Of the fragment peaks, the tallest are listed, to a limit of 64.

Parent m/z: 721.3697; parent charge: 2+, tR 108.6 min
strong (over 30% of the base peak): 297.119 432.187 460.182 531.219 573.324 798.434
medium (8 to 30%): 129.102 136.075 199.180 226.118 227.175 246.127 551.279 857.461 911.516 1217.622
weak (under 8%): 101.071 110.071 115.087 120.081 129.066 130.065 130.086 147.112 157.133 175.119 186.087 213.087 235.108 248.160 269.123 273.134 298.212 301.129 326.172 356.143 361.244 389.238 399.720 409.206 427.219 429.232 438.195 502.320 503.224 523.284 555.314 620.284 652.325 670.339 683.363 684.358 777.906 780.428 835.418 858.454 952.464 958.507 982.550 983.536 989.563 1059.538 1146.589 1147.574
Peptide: [-17.0265]-QGQYAIPQPDLTK
Probability correct: 99%
Calculated monoisotopic mass: 1440.7249 Da
Precursor error: -0.0 ppm
Intensity explained: 77%
From protein: Poly(rC)-binding protein 2 (PCBP2, Q15366)
Position in protein: 233-245
Measured neutral mass: 1440.725 Da
Fragment assignments: 101.071 -> immonium Q; 129.102 -> y1-H2O; 130.086 -> y1-NH3; 136.075 -> immonium Y; 147.112 -> y1; 186.087 -> int. GQ; 213.087 -> int. PD; 226.118 -> int. PQ; 235.108 -> int. YA; 248.160 -> y2; 269.123 -> a3; 297.119 -> b3; 326.172 -> int. PDL; 361.244 -> y3; 399.720 -> y7^2; 427.219 -> int. PDLT; 432.187 -> a4; 438.195 -> int. PQPD; 460.182 -> b4; 503.224 -> a5; 531.219 -> b5; 551.279 -> int. PQPDL; 555.314 -> y5-H2O; 573.324 -> y5; 652.325 -> int. PQPDLT; 684.358 -> y6-NH3; 780.428 -> y7-H2O; 798.434 -> y7; 911.516 -> y8; 982.550 -> y9

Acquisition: The sample is from Homo sapiens. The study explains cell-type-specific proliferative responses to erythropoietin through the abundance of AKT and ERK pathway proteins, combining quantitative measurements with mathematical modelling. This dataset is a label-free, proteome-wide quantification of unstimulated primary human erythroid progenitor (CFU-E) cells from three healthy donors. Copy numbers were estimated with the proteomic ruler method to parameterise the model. Experimental condition: strain: primary erythroid progenitor (CFU-E) cells; material: whole cell lysate; clinical group: healthy donor; treatment: unstimulated, growth factor deprived; method: label-free LC-MS/MS, Q Exactive. Fragmentation technique: HCD.